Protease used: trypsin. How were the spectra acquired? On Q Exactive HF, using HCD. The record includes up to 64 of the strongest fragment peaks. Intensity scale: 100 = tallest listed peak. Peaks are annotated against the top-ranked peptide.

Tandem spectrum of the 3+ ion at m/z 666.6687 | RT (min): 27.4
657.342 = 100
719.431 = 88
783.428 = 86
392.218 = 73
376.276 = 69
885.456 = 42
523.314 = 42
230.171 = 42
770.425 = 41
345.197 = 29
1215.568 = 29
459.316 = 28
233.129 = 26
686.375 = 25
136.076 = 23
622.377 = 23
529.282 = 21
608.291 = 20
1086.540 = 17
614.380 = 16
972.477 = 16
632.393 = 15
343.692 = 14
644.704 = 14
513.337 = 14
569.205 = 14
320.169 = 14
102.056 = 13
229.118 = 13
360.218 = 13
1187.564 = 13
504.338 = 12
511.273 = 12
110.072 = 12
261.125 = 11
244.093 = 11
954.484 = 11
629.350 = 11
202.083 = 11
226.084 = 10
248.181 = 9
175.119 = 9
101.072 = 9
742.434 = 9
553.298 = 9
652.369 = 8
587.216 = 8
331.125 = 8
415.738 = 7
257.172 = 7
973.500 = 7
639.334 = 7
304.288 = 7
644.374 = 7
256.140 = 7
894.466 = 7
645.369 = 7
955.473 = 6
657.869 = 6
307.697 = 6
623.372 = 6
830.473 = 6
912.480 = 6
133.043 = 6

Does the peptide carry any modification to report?
Yes. Modification entry: a TMT 6/10/11-plex tag on the N-terminus, oxidation on M12 and a TMT 6/10/11-plex tag on K13.

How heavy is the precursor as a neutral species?
1996.984 Da, found by subtracting 1.00728 from the m/z and multiplying the difference by 3.

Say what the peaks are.
b4+ at 657.342, y4-CH4SO+ at 719.431, y4+ at 783.428, y4++ at 392.218, y1+ at 376.276, b6+ at 885.456, y2+ at 523.314, intact tag at 230.171, b5+ at 770.425, b1+ at 345.197, b9+ at 1215.568, y2-CH4SO+ at 459.316, internal PY-CO at 233.129, y3+ at 686.375, imm(Y) at 136.076, y3-CH4SO+ at 622.377, b3+ at 529.282, b8+ at 1086.540, b7+ at 972.477, y3++ at 343.692, imm(E) at 102.056, internal ID at 229.118, y4-CH4SO++ at 360.218, b3-H2O+ at 511.273, internal PY at 261.125, internal NE at 244.093, b7-H2O+ at 954.484, a4+ at 629.350, internal SN at 202.083, internal NE-H2O at 226.084, imm(Q) at 101.072, a5+ at 742.434, internal SNE at 331.125, b4-H2O+ at 639.334, y5-H2O+ at 894.466, y5+ at 912.480

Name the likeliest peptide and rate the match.
[TMT6plex]-DPSQIDSNEPYM[Oxidation]K[TMT6plex]
Estimated confidence: firm

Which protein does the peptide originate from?
Eukaryotic translation initiation factor 3 subunit I (Eif3i, B0BNA7), residues 129 to 141.

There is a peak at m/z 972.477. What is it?
m/z 972.477 is assigned as b7+, that is, the first 7 residues (DPSQIDS), charge 1+.